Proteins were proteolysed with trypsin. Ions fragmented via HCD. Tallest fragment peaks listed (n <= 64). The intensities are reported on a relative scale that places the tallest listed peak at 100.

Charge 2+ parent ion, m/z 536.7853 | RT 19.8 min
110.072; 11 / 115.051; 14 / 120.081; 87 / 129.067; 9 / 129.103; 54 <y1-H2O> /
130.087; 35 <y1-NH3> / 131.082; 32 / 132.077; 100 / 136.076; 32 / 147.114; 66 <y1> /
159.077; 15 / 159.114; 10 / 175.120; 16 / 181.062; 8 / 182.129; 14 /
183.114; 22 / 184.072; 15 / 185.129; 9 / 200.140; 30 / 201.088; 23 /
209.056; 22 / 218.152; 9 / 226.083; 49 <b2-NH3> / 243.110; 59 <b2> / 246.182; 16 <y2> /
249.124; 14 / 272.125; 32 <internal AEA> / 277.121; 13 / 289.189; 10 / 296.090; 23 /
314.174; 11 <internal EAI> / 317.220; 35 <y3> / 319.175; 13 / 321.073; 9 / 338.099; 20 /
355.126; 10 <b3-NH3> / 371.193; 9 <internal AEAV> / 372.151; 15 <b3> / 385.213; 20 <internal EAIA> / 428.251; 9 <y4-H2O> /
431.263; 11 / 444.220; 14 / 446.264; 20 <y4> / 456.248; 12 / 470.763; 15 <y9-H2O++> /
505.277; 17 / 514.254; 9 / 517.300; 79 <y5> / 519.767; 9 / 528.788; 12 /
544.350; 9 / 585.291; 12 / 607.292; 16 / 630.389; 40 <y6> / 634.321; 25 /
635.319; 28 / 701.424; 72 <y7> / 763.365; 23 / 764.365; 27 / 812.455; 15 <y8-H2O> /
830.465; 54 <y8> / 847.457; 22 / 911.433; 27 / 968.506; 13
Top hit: NQEAIAEAVK (prob. 0.99)
Molecular formula: C45H77N13O17
Calculated mass: 1071.5560 Da
Precursor mass error: +0.0 ppm
Share of listed intensity explained: 45%
Bonds covered: 8 of 9
Stretches of unproven order: N1-Q2